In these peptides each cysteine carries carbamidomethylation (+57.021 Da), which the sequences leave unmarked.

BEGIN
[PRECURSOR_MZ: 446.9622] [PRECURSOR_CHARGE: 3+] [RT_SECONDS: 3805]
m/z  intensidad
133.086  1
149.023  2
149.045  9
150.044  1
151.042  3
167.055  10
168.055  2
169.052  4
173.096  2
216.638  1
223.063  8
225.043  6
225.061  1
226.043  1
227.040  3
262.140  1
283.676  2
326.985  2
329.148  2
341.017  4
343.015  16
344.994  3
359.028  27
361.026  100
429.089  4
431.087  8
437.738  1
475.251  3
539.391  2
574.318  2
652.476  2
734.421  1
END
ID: KALLLLLVGGVDK
ID confidence: high, 90%
Elemental formula: C63H115N15O16 | Theoretical neutral mass: 1337.8646 Da | Error: +0.1 ppm | Backbone bonds with an ion: 5 of 12 | Observed mass: 1337.865 Da | Order not shown by the fragments: K1-L5, G9-V11, D12-K13
Peak labels:
y2: 262.140
y5: 475.251
b5: 539.391
y6: 574.318
b6: 652.476

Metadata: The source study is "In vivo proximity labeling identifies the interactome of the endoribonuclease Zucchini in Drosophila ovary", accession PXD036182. The analysed material came from Drosophila melanogaster. Sample conditions: material: ovary; extract: streptavidin-enriched biotinylated peptides. The enzyme used for digestion was trypsin. MS/MS on Orbitrap Eclipse, fragmentation by HCD.